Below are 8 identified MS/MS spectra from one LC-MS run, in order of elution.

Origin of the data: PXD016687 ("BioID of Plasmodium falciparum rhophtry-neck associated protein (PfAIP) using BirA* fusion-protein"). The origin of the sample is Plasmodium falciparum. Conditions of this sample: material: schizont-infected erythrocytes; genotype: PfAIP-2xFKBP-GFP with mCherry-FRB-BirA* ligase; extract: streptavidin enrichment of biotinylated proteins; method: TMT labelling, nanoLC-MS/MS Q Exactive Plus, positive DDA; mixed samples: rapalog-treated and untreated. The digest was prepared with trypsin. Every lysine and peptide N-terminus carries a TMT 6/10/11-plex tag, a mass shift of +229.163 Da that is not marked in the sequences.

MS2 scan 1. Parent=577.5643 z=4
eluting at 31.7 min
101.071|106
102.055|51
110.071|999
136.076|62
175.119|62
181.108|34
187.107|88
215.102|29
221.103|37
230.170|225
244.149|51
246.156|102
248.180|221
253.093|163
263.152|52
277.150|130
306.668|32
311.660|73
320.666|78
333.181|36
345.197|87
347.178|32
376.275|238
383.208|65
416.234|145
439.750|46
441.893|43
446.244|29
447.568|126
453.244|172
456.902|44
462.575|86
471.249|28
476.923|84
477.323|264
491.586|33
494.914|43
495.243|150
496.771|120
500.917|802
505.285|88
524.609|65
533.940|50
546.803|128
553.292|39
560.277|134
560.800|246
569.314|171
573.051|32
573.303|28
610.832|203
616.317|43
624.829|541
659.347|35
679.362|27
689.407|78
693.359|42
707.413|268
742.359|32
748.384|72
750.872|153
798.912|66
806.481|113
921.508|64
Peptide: YRSELNQQHDVETTK picked at isotope +1, probability 99%
Mods: only the fixed ones | Backbone bonds with an ion: 10 of 14 | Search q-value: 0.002 | Protein: 40S ribosomal protein S6 (PF3D7_1342000, Q8IDR9) | Position in protein: 215-229 | Neutral mass: 2306.228 Da (M+1 peak)
Matched peaks:
101.071|106 = imm. Q
102.055|51 = imm. E
110.071|999 = imm. H
136.076|62 = imm. Y
175.119|62 = unknown
181.108|34 = unknown
187.107|88 = int. DV-CO
215.102|29 = int. DV
221.103|37 = unknown
230.170|225 = tag ion
244.149|51 = unknown
246.156|102 = unknown
248.180|221 = unknown
253.093|163 = int. HD
263.152|52 = unknown
277.150|130 = unknown
306.668|32 = unknown
311.660|73 = unknown
320.666|78 = unknown
333.181|36 = unknown
345.197|87 = unknown
347.178|32 = unknown
376.275|238 = y1
383.208|65 = b4 2+
416.234|145 = unknown
439.750|46 = b5 2+
441.893|43 = unknown
446.244|29 = unknown
447.568|126 = unknown
453.244|172 = unknown
456.902|44 = unknown
462.575|86 = b9 3+
471.249|28 = unknown
476.923|84 = unknown
477.323|264 = y2
491.586|33 = unknown
494.914|43 = unknown
495.243|150 = unknown
496.771|120 = b6 2+
500.917|802 = b10 3+
505.285|88 = unknown
524.609|65 = unknown
533.940|50 = b11 3+
546.803|128 = unknown
553.292|39 = unknown
560.277|134 = unknown
560.800|246 = b7 2+
569.314|171 = unknown
573.051|32 = precursor-NH3 4+
573.303|28 = precursor-NH3 4+ M+1
610.832|203 = unknown
616.317|43 = b8-NH3 2+
624.829|541 = b8 2+
659.347|35 = unknown
679.362|27 = unknown
689.407|78 = y4-H2O
693.359|42 = b9 2+
707.413|268 = y4
742.359|32 = b10-NH3 2+
748.384|72 = b4-NH3
750.872|153 = b10 2+
798.912|66 = unknown
806.481|113 = y5
921.508|64 = y6

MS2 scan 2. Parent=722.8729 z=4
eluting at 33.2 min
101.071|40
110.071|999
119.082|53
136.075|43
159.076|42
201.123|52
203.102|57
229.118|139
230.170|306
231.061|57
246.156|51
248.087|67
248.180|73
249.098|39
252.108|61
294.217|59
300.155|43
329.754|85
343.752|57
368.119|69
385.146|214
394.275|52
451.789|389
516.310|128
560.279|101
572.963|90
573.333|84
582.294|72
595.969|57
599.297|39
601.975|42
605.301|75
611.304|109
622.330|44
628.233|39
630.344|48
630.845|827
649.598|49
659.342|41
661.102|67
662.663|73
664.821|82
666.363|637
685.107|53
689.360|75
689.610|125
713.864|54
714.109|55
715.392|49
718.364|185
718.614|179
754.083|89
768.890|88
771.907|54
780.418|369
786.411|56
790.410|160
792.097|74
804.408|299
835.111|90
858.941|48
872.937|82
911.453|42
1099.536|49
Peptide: KVTDENDAIDTQNKNEHND picked at isotope +1, probability 99%
Mods: only the fixed ones | Backbone bonds with an ion: 14 of 18 | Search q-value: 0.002 | Neutral mass: 2887.462 Da (M+1 peak)
Matched peaks:
101.071|40 = imm. Q
110.071|999 = imm. H
119.082|53 = unknown
136.075|43 = unknown
159.076|42 = unknown
201.123|52 = int. VT
203.102|57 = unknown
229.118|139 = int. ID
230.170|306 = tag ion
231.061|57 = y2-NH3
246.156|51 = unknown
248.087|67 = y2
248.180|73 = unknown
249.098|39 = unknown
252.108|61 = int. HN
294.217|59 = b1 2+
300.155|43 = int. DAI
329.754|85 = unknown
343.752|57 = b2 2+
368.119|69 = y3-NH3
385.146|214 = y3
394.275|52 = b3 2+
451.789|389 = b4 2+
516.310|128 = b5 2+
560.279|101 = unknown
572.963|90 = unknown
573.333|84 = b6 2+
582.294|72 = unknown
595.969|57 = unknown
599.297|39 = unknown
601.975|42 = unknown
605.301|75 = unknown
611.304|109 = unknown
622.330|44 = b7-NH3 2+
628.233|39 = y5
630.344|48 = unknown
630.845|827 = b7 2+
649.598|49 = unknown
659.342|41 = unknown
661.102|67 = unknown
662.663|73 = unknown
664.821|82 = y9 2+
666.363|637 = b8 2+
685.107|53 = unknown
689.360|75 = unknown
689.610|125 = unknown
713.864|54 = unknown
714.109|55 = unknown
715.392|49 = int. NKNE
718.364|185 = precursor-NH3 4+
718.614|179 = precursor-NH3 4+ M+1
754.083|89 = b14 3+
768.890|88 = unknown
771.907|54 = b10-NH3 2+
780.418|369 = b10 2+
786.411|56 = unknown
790.410|160 = unknown
792.097|74 = b15 3+
804.408|299 = unknown
835.111|90 = b16 3+
858.941|48 = unknown
872.937|82 = unknown
911.453|42 = unknown
1099.536|49 = y7

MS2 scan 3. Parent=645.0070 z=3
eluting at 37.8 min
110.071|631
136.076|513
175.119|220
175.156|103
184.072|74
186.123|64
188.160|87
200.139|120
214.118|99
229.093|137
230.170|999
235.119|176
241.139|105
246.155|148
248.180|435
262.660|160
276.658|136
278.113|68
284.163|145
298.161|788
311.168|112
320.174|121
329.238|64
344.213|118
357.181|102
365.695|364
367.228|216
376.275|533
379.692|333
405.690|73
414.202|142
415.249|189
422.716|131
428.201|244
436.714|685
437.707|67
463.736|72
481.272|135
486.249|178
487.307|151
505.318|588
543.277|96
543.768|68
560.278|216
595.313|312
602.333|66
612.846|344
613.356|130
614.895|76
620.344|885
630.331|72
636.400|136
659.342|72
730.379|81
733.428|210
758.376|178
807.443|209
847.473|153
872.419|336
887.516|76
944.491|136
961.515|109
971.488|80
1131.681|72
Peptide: HNNYNVNNIDEK picked at isotope +1, probability 99%
Mods: only the fixed ones | Backbone bonds with an ion: 11 of 11 | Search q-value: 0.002 | Protein: cGMP-specific 3',5'-cyclic phosphodiesterase alpha (PDEalpha, Q8I5V4) | Position in protein: 160-171 | Neutral mass: 1931.999 Da (M+1 peak)
Matched peaks:
110.071|631 = imm. H
136.076|513 = imm. Y
175.119|220 = unknown
175.156|103 = unknown
184.072|74 = unknown
186.123|64 = int. NV-CO
188.160|87 = unknown
200.139|120 = unknown
214.118|99 = int. NV
229.093|137 = int. NN
230.170|999 = tag ion
235.119|176 = unknown
241.139|105 = b2 2+
246.155|148 = unknown
248.180|435 = unknown
262.660|160 = unknown
276.658|136 = unknown
278.113|68 = int. NY
284.163|145 = unknown
298.161|788 = b3 2+
311.168|112 = unknown
320.174|121 = unknown
329.238|64 = unknown
344.213|118 = unknown
357.181|102 = unknown
365.695|364 = unknown
367.228|216 = b1
376.275|533 = y1
379.692|333 = b4 2+
405.690|73 = unknown
414.202|142 = unknown
415.249|189 = unknown
422.716|131 = unknown
428.201|244 = b5-NH3 2+
436.714|685 = b5 2+
437.707|67 = unknown
463.736|72 = unknown
481.272|135 = b2
486.249|178 = b6 2+
487.307|151 = y2-H2O
505.318|588 = y2
543.277|96 = unknown
543.768|68 = unknown
560.278|216 = unknown
595.313|312 = b3
602.333|66 = y3-H2O
612.846|344 = unknown
613.356|130 = unknown
614.895|76 = unknown
620.344|885 = y3
630.331|72 = unknown
636.400|136 = unknown
659.342|72 = unknown
730.379|81 = a4
733.428|210 = y4
758.376|178 = b4
807.443|209 = unknown
847.473|153 = y5
872.419|336 = b5
887.516|76 = unknown
944.491|136 = y6-NH3
961.515|109 = y6
971.488|80 = b6
1131.681|72 = unknown

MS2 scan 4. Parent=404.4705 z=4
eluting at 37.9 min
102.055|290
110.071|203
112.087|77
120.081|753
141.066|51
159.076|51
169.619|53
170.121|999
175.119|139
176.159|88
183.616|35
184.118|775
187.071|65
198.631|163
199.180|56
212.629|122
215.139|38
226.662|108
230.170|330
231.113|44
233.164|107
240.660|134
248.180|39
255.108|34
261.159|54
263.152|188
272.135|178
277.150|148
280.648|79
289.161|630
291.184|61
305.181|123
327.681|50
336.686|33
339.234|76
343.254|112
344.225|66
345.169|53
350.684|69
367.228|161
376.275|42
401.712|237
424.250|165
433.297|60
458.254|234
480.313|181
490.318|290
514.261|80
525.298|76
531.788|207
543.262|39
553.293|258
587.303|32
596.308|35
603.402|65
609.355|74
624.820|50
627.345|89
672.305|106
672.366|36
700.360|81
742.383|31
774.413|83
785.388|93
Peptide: HGEFLLERDNR, probability 99%
Mods: only the fixed ones | Error: +3.2 ppm | Backbone bonds with an ion: 9 of 10 | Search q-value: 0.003 | Neutral mass: 1613.853 Da | Peptide ends: one end was not made by the enzyme
Matched peaks:
102.055|290 = imm. E
110.071|203 = imm. H
112.087|77 = imm. R-NH3
120.081|753 = imm. F
141.066|51 = unknown
159.076|51 = int. GE-CO
169.619|53 = unknown
170.121|999 = unknown
175.119|139 = y1
176.159|88 = unknown
183.616|35 = unknown
184.118|775 = b1 2+
187.071|65 = int. GE
198.631|163 = unknown
199.180|56 = unknown
212.629|122 = b2 2+
215.139|38 = unknown
226.662|108 = unknown
230.170|330 = tag ion
231.113|44 = unknown
233.164|107 = int. FL-CO
240.660|134 = unknown
248.180|39 = unknown
255.108|34 = unknown
261.159|54 = int. FL
263.152|188 = unknown
272.135|178 = y2-NH3
277.150|148 = b3 2+
280.648|79 = y4 2+
289.161|630 = y2
291.184|61 = unknown
305.181|123 = unknown
327.681|50 = unknown
336.686|33 = unknown
339.234|76 = a1
343.254|112 = unknown
344.225|66 = unknown
345.169|53 = y5 2+
350.684|69 = b4 2+
367.228|161 = b1
376.275|42 = unknown
401.712|237 = y6 2+
424.250|165 = b2
433.297|60 = unknown
458.254|234 = y7 2+
480.313|181 = unknown
490.318|290 = unknown
514.261|80 = int. LERD
525.298|76 = a3
531.788|207 = y8 2+
543.262|39 = y4-NH3
553.293|258 = b3
587.303|32 = y9-H2O 2+
596.308|35 = y9 2+
603.402|65 = unknown
609.355|74 = unknown
624.820|50 = y10 2+
627.345|89 = unknown
672.305|106 = y5-NH3
672.366|36 = a4
700.360|81 = b4
742.383|31 = unknown
774.413|83 = unknown
785.388|93 = y6-NH3

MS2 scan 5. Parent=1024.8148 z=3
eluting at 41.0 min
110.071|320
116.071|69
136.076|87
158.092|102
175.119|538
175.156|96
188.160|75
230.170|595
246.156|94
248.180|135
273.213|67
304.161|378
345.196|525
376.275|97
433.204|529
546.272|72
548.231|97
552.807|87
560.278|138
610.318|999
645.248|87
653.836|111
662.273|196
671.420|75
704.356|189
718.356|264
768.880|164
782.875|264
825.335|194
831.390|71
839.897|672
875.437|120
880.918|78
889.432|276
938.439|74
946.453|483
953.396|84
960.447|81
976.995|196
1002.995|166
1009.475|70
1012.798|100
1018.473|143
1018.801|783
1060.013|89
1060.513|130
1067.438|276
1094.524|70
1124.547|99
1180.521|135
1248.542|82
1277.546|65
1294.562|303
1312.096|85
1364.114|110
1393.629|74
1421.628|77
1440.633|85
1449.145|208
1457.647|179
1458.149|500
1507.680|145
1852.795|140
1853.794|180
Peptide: DSNSNKDSEENVNLNQYNDEER picked at isotope +1, probability 99%
Mods: only the fixed ones | Backbone bonds with an ion: 18 of 21 | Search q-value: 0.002 | Protein: Kelch domain-containing protein, putative (PF3D7_1468100, Q8IKF6) | Position in protein: 1894-1915 | Neutral mass: 3071.423 Da (M+1 peak)
Matched peaks:
110.071|320 = unknown
116.071|69 = unknown
136.076|87 = imm. Y
158.092|102 = y1-NH3
175.119|538 = y1
175.156|96 = unknown
188.160|75 = unknown
230.170|595 = tag ion
246.156|94 = unknown
248.180|135 = unknown
273.213|67 = unknown
304.161|378 = y2
345.196|525 = b1
376.275|97 = unknown
433.204|529 = y3
546.272|72 = b3
548.231|97 = y4
552.807|87 = b6 2+
560.278|138 = unknown
610.318|999 = b7 2+
645.248|87 = y5-NH3
653.836|111 = b8 2+
662.273|196 = y5
671.420|75 = unknown
704.356|189 = unknown
718.356|264 = b9 2+
768.880|164 = unknown
782.875|264 = b10 2+
825.335|194 = y6
831.390|71 = b11-NH3 2+
839.897|672 = b11 2+
875.437|120 = unknown
880.918|78 = b12-NH3 2+
889.432|276 = b12 2+
938.439|74 = unknown
946.453|483 = b13 2+
953.396|84 = y7
960.447|81 = unknown
976.995|196 = unknown
1002.995|166 = b14 2+
1009.475|70 = unknown
1012.798|100 = unknown
1018.473|143 = precursor-H2O 3+
1018.801|783 = precursor-NH3 3+
1060.013|89 = b15 2+
1060.513|130 = b15 2+ M+1
1067.438|276 = y8
1094.524|70 = unknown
1124.547|99 = unknown
1180.521|135 = y9
1248.542|82 = unknown
1277.546|65 = y10-NH3
1294.562|303 = y10
1312.096|85 = y20-NH3 2+
1364.114|110 = y21 2+
1393.629|74 = y11
1421.628|77 = unknown
1440.633|85 = b21-NH3 2+
1449.145|208 = b21 2+
1457.647|179 = unknown
1458.149|500 = unknown
1507.680|145 = y12
1852.795|140 = y15
1853.794|180 = y15 M+1

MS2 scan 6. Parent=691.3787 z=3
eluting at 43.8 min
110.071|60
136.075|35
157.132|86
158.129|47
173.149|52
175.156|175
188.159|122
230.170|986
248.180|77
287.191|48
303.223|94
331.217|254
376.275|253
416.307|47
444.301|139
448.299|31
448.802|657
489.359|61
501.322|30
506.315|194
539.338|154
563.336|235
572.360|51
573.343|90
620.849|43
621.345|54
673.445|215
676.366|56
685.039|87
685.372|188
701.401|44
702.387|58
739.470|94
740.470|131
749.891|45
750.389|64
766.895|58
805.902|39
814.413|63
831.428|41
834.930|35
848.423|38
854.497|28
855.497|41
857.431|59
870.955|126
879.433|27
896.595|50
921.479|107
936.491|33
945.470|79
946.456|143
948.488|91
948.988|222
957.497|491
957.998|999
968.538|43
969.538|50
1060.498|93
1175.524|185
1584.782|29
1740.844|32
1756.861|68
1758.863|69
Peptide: TLQ(+0.98)EEDNDKYK picked at isotope +1, probability 90%
Mods: deamidation on Q3 | Backbone bonds with an ion: 10 of 10 | Protein: 60S ribosomal protein L5, putative (PF3D7_1424100, Q8ILL3) | Position in protein: 209-219 | Neutral mass: 2071.114 Da (M+1 peak)
Matched peaks:
110.071|60 = unknown
136.075|35 = imm. Y
157.132|86 = unknown
158.129|47 = unknown
173.149|52 = unknown
175.156|175 = unknown
188.159|122 = unknown
230.170|986 = tag ion
248.180|77 = unknown
287.191|48 = unknown
303.223|94 = a1
331.217|254 = b1
376.275|253 = y1
416.307|47 = a2
444.301|139 = b2
448.299|31 = unknown
448.802|657 = y3 2+
489.359|61 = unknown
501.322|30 = unknown
506.315|194 = y4 2+
539.338|154 = y2
563.336|235 = y5 2+
572.360|51 = unknown
573.343|90 = b3
620.849|43 = y6 2+
621.345|54 = y6 2+ M+1
673.445|215 = unknown
676.366|56 = y7-H2O 2+
685.039|87 = precursor-H2O 3+
685.372|188 = y7 2+
701.401|44 = unknown
702.387|58 = b4
739.470|94 = unknown
740.470|131 = unknown
749.891|45 = y8 2+
750.389|64 = y8 2+ M+1
766.895|58 = b9 2+
805.902|39 = y9-NH3 2+
814.413|63 = y9 2+
831.428|41 = b5
834.930|35 = unknown
848.423|38 = b10 2+
854.497|28 = unknown
855.497|41 = unknown
857.431|59 = unknown
870.955|126 = y10 2+
879.433|27 = unknown
896.595|50 = y3
921.479|107 = unknown
936.491|33 = unknown
945.470|79 = unknown
946.456|143 = b6
948.488|91 = unknown
948.988|222 = unknown
957.497|491 = unknown
957.998|999 = unknown
968.538|43 = unknown
969.538|50 = unknown
1060.498|93 = b7
1175.524|185 = b8
1584.782|29 = unknown
1740.844|32 = unknown
1756.861|68 = unknown
1758.863|69 = unknown

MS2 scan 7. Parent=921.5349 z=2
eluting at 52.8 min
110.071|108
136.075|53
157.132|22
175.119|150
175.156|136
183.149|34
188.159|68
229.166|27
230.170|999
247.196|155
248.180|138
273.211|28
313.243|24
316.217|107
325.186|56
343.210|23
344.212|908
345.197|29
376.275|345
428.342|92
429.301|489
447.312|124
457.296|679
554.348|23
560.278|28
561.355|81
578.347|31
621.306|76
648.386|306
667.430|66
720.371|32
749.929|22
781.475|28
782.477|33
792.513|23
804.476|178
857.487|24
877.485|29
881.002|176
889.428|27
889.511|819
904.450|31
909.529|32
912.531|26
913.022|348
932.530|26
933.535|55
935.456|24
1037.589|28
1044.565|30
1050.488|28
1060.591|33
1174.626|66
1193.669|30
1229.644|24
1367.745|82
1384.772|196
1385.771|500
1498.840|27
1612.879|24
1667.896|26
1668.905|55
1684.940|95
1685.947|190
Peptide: NIPLNQQGVSNAK picked at isotope +1, probability 99%
Mods: only the fixed ones | Backbone bonds with an ion: 11 of 12 | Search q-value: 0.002 | Protein: Guanidine nucleotide exchange factor (PfRCC1, O61072) | Position in protein: 1249-1261 | Neutral mass: 1841.055 Da (M+1 peak)
Matched peaks:
110.071|108 = unknown
136.075|53 = unknown
157.132|22 = unknown
175.119|150 = unknown
175.156|136 = unknown
183.149|34 = unknown
188.159|68 = unknown
229.166|27 = unknown
230.170|999 = tag ion
247.196|155 = unknown
248.180|138 = unknown
273.211|28 = unknown
313.243|24 = unknown
316.217|107 = a1
325.186|56 = int. PLN
343.210|23 = unknown
344.212|908 = b1
345.197|29 = unknown
376.275|345 = y1
428.342|92 = unknown
429.301|489 = a2
447.312|124 = y2
457.296|679 = b2
554.348|23 = b3
560.278|28 = unknown
561.355|81 = y3
578.347|31 = unknown
621.306|76 = unknown
648.386|306 = y4
667.430|66 = b4
720.371|32 = unknown
749.929|22 = unknown
781.475|28 = b5
782.477|33 = b5 M+1
792.513|23 = unknown
804.476|178 = y6
857.487|24 = unknown
877.485|29 = unknown
881.002|176 = unknown
889.428|27 = unknown
889.511|819 = unknown
904.450|31 = unknown
909.529|32 = b6
912.531|26 = unknown
913.022|348 = unknown
932.530|26 = y7
933.535|55 = y7 M+1
935.456|24 = unknown
1037.589|28 = b7
1044.565|30 = unknown
1050.488|28 = unknown
1060.591|33 = y8
1174.626|66 = y9
1193.669|30 = unknown
1229.644|24 = unknown
1367.745|82 = y11-NH3
1384.772|196 = y11
1385.771|500 = y11 M+1
1498.840|27 = unknown
1612.879|24 = unknown
1667.896|26 = unknown
1668.905|55 = unknown
1684.940|95 = unknown
1685.947|190 = unknown

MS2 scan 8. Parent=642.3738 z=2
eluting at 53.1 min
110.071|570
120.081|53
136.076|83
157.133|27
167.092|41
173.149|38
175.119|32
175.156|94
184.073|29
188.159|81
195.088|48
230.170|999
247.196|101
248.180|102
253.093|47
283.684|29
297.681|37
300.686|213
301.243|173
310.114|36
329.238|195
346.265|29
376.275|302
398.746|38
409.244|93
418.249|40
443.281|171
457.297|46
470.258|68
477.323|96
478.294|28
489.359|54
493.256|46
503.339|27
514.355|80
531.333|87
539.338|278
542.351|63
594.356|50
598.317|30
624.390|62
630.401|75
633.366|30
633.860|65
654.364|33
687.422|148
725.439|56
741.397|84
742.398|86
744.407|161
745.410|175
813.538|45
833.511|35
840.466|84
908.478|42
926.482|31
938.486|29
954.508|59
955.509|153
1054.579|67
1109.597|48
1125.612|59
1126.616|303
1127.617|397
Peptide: VNVSDYK picked at isotope +1, probability 99%
Mods: only the fixed ones | Backbone bonds with an ion: 6 of 6 | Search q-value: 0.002 | Protein: PHAX domain-containing protein, putative (PF3D7_1021900, Q8IJI4) | Position in protein: 1443-1449 | Neutral mass: 1282.733 Da (M+1 peak)
Matched peaks:
110.071|570 = unknown
120.081|53 = unknown
136.076|83 = imm. Y
157.133|27 = unknown
167.092|41 = unknown
173.149|38 = unknown
175.119|32 = unknown
175.156|94 = unknown
184.073|29 = unknown
188.159|81 = unknown
195.088|48 = unknown
230.170|999 = tag ion
247.196|101 = unknown
248.180|102 = unknown
253.093|47 = unknown
283.684|29 = unknown
297.681|37 = unknown
300.686|213 = unknown
301.243|173 = a1
310.114|36 = unknown
329.238|195 = b1
346.265|29 = unknown
376.275|302 = y1
398.746|38 = unknown
409.244|93 = unknown
418.249|40 = unknown
443.281|171 = b2
457.297|46 = unknown
470.258|68 = unknown
477.323|96 = unknown
478.294|28 = unknown
489.359|54 = unknown
493.256|46 = unknown
503.339|27 = unknown
514.355|80 = a3
531.333|87 = unknown
539.338|278 = y2
542.351|63 = b3
594.356|50 = unknown
598.317|30 = unknown
624.390|62 = unknown
630.401|75 = unknown
633.366|30 = precursor-NH3 2+
633.860|65 = unknown
654.364|33 = y3
687.422|148 = unknown
725.439|56 = unknown
741.397|84 = y4
742.398|86 = y4 M+1
744.407|161 = b5
745.410|175 = b5 M+1
813.538|45 = unknown
833.511|35 = unknown
840.466|84 = y5
908.478|42 = unknown
926.482|31 = unknown
938.486|29 = unknown
954.508|59 = y6
955.509|153 = y6 M+1
1054.579|67 = unknown
1109.597|48 = unknown
1125.612|59 = unknown
1126.616|303 = unknown
1127.617|397 = unknown